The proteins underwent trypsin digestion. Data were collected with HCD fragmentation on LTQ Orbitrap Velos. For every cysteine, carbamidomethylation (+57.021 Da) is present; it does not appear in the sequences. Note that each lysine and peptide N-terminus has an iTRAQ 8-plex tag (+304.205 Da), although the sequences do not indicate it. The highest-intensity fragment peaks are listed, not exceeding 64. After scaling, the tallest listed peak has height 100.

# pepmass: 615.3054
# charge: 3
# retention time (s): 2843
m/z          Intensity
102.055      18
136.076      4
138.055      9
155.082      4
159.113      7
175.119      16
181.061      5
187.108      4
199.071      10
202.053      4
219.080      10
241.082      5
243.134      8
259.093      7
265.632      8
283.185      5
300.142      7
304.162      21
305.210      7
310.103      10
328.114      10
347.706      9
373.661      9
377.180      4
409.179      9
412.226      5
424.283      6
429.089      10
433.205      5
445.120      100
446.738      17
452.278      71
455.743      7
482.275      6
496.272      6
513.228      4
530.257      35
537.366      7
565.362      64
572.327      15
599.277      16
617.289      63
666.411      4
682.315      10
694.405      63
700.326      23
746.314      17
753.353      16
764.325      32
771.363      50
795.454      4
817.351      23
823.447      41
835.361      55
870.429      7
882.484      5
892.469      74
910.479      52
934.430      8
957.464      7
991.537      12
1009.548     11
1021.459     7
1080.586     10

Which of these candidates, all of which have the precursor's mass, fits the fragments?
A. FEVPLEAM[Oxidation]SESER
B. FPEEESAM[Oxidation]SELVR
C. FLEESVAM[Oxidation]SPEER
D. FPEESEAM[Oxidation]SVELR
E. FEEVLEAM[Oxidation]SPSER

FLEESVAM[Oxidation]SPEER (C). Matched b and y ions per candidate: 3 for A, 2 for B, 17 for C, 2 for D and 3 for E.

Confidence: very high, 99%
Assigned peaks: 102.055: immonium E, 159.113: int(SV-CO), 175.119: y(1), 187.108: int(SV), 219.080: int(AM[Oxidation]), 241.082: int(EE-H2O), 243.134: int(LE), 259.093: int(EE), 265.632: y(4)(2+), 300.142: y(5)-H2O(2+), 304.162: y(2), 305.210: cleaved tag, 373.661: y(6)-H2O(2+), 409.179: y(7)-H2O(2+), 424.283: a(1), 433.205: y(3), 452.278: b(1), 513.228: y(4)-NH3, 530.257: y(4), 537.366: a(2), 565.362: b(2), 599.277: y(5)-H2O, 617.289: y(5), 666.411: a(3), 694.405: b(3), 700.326: y(6)-CH4SO, 746.314: y(6)-H2O, 764.325: y(6), 771.363: y(7)-CH4SO, 795.454: a(4), 817.351: y(7)-H2O, 823.447: b(4), 835.361: y(7), 870.429: y(8)-CH4SO, 882.484: a(5), 892.469: b(5)-H2O, 910.479: b(5), 934.430: y(8), 957.464: y(9)-CH4SO, 991.537: b(6)-H2O, 1009.548: b(6), 1021.459: y(9), 1080.586: b(7)